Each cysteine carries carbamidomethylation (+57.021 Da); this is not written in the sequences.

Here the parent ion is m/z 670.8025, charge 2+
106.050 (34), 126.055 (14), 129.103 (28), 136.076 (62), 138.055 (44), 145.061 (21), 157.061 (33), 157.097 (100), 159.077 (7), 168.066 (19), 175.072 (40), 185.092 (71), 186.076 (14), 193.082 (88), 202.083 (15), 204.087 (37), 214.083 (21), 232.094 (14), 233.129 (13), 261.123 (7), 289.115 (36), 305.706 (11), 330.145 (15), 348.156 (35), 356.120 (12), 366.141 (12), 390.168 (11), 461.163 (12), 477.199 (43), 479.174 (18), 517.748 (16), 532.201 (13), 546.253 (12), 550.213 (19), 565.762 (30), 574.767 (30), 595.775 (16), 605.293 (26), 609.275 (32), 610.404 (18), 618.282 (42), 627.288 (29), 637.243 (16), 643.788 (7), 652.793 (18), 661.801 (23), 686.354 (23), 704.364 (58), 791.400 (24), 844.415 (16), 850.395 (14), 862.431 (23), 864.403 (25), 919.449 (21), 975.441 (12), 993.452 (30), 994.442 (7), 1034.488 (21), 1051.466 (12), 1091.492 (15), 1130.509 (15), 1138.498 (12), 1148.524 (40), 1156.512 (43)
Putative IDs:
1) SPYEKVSAGN(deam)GGSS | 0.99
Modified residues: deamidation on N10
Calculated monoisotopic mass: 1339.5892 Da
Bonds covered: 13 of 13
Measured neutral mass: 1339.590 Da
Order taken from the database: none
Fragment assignments:
y(1)	106.050
imm(Y)	136.076
internal GS	145.061
a(2)	157.097
internal SA	159.077
y(2)-18	175.072
b(2)	185.092
y(2)	193.082
internal GGS	202.083
y(3)-18	232.094
internal PY-28	233.129
internal PY	261.123
y(4)-18	289.115
b(3)-18	330.145
b(3)	348.156
internal PYE	390.168
y(6)-18	461.163
b(4)	477.199
y(6)	479.174
b(10)^2+	517.748
y(7)-18	532.201
b(11)^2+	546.253
y(7)	550.213
b(12)-18^2+	565.762
b(12)^2+	574.767
b(5)	605.293
b(13)-18^2+	609.275
b(13)^2+	618.282
y(13)^2+	627.288
y(8)	637.243
parent-18^2+	661.801
b(6)-18	686.354
b(6)	704.364
b(7)	791.400
b(8)-18	844.415
b(8)	862.431
y(10)	864.403
b(9)	919.449
y(11)-18	975.441
y(11)	993.452
b(10)	1034.488
b(11)	1091.492
b(12)-18	1130.509
y(12)-18	1138.498
b(12)	1148.524
y(12)	1156.512

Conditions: This one is from Homo sapiens. Sample details: material: breast milk. Fragmentation used: HCD.